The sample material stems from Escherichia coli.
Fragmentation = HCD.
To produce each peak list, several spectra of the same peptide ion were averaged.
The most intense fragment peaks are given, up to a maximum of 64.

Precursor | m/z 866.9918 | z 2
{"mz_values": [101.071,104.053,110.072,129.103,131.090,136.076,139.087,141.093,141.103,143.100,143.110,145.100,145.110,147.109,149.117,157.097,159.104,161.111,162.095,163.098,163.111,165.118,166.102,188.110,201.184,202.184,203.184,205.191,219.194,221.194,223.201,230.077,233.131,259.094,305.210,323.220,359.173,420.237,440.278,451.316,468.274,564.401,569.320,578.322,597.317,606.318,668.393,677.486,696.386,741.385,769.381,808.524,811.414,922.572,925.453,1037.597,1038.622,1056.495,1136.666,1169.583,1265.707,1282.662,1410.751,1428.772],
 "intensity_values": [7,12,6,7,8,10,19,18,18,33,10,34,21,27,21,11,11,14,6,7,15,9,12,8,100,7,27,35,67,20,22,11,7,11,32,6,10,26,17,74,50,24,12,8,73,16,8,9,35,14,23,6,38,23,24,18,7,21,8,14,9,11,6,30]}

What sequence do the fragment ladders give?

Precursor m/z = 866.9918, charge = 2+, neutral mass = 1731.969 Da.

y series read C-terminus first; origin at water plus a proton (19.018):
y1 451.316: +432.298 = K(+304.21)
y2 564.401: +113.085 = L/I
y3 677.486: +113.085 = L/I
y4 808.524: +131.038 = M
y5 922.572: +114.048 = N
y6 1037.597: +115.025 = a gap consistent with D
y7 1136.666: +99.069 = V
y8 1265.707: +129.041 = E
From the last y ion to the intact peptide (MH+): 467.27 = Y with the terminal +304.21

b ladder (N-terminus first), start = proton (1.007):
b1 468.274: +467.267 = Y with the terminal +304.21
b2 597.317: +129.043 = E
b3 696.386: +99.069 = V
b4 811.414: +115.028 = a gap consistent with D
b5 925.453: +114.039 = N
b6 1056.495: +131.042 = M
b7 1169.583: +113.088 = L/I
b8 1282.662: +113.079 = L/I
How far from the last b ion to MH+ minus water? 432.30 = K(+304.21)

Putting the steps together: (itraq8)-YEV{115.028}NMLLK(itraq8). This is not a full sequence. Any L could be I.

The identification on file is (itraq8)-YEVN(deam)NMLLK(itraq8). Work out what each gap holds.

N(deam) accounts for the 115.028 gap (calc. 115.027).
Peptide mass: 1731.969 Da (calculated).

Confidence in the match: secure, 99%
Assigned peaks: 451.316 y1, 564.401 y2, 677.486 y3, 808.524 y4, 922.572 y5, 1037.597 y6, 1136.666 y7, 1265.707 y8, 468.274 b1, 597.317 b2, 696.386 b3, 811.414 b4, 925.453 b5, 1056.495 b6, 1169.583 b7, 1282.662 b8, 440.278 a1, 569.320 a2, 668.393 a3, 359.173 internal-NML, 104.053 imm. M, 136.076 imm. Y, 305.210 whole tag